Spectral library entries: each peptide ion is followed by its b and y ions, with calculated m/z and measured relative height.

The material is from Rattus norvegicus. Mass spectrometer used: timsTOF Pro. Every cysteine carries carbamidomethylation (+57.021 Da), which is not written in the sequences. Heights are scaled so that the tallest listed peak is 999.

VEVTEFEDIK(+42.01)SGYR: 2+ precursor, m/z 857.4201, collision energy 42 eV
229.118|554 b2
328.187|999 b3
338.182|452 y2
395.204|471 y3
429.234|382 b4
482.236|662 y4
558.277|675 b5
652.341|846 y5
705.345|656 b6
765.425|261 y6
834.388|477 b7
880.452|573 y7
949.415|560 b8
1009.495|566 y8
1062.499|382 b9
1156.563|865 y9
1232.604|140 b10
1285.606|70 y10
1319.637|458 b11
1386.654|318 y11

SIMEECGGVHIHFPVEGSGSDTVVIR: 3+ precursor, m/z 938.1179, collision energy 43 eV
461.206|433 b4
486.340|424 y4
587.388|398 y5
590.249|973 b5
607.271|946 b11^2+
658.346|637 y13^2+
731.880|654 y14^2+
749.334|919 b13^2+
797.861|513 b14^2+
800.410|610 y15^2+
846.468|486 y8
847.395|663 b15^2+
856.952|690 y16^2+
864.323|407 b8
925.481|451 y17^2+
933.500|477 y9
963.391|80 b9
975.016|513 y18^2+
990.521|416 y10
1003.526|212 y19^2+
1032.037|999 y20^2+
1055.970|513 b20^2+
1112.052|601 y21^2+
1119.564|168 y11
1164.007|539 b22^2+
1176.574|699 y22^2+
1241.095|716 y23^2+
1263.075|354 b24^2+
1306.615|742 y24^2+
1315.685|416 y13
1319.617|469 b25^2+
1350.593|442 b12
1497.661|575 b13

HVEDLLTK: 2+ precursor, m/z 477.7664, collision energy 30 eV
237.135|309 b2
248.160|360 y2
361.245|292 y3
366.177|542 b3
474.329|241 y4
481.204|216 b4
589.356|326 y5
594.288|999 b5
707.372|631 b6
718.398|643 y6
808.420|233 b7
817.467|483 y7

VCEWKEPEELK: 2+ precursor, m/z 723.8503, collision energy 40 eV
260.197|421 y2
389.149|662 b3
389.239|554 y3
575.228|397 b4
615.335|999 y5
703.323|223 b5
744.377|837 y6
832.366|541 b6
872.472|650 y7
929.419|175 b7
1058.461|54 b8
1058.552|608 y8
1187.504|169 b9
1187.594|259 y9
1300.588|379 b10
1347.625|283 y10

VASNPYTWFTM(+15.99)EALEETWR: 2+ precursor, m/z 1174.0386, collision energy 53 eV
372.188|703 b4
591.289|676 y4
833.415|999 y6
904.452|549 y7
1033.495|338 y8
1066.499|478 b9

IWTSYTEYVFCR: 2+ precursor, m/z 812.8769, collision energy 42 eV
300.171|619 b2
401.218|917 b3
482.218|355 y3
581.286|446 y4
651.314|537 b5
744.350|363 y5
752.361|289 b6
873.392|454 y6
881.404|215 b7
974.440|999 y7
1137.503|413 y8
1143.536|173 b9
1224.535|339 y9
1325.583|173 y10

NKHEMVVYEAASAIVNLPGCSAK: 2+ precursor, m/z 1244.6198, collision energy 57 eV
509.247|743 b4
619.287|871 y6
640.287|897 b5
732.371|999 y7
739.356|628 b6
838.424|551 b7
846.414|256 y8
945.482|538 y9
1001.487|730 b8
1130.530|320 b9
1201.567|359 b10
1216.635|717 y12
1272.604|243 b11
1487.752|397 y15

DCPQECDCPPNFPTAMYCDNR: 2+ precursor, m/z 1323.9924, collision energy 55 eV
564.219|999 y4
630.219|134 b5
905.276|343 b7
1065.307|924 b8
1127.461|164 y9
1274.529|671 y10

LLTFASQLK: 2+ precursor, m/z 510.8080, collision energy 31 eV
328.223|194 b3
546.325|184 y5
546.329|265 b5
693.393|296 y6
794.441|999 y7
907.525|56 y8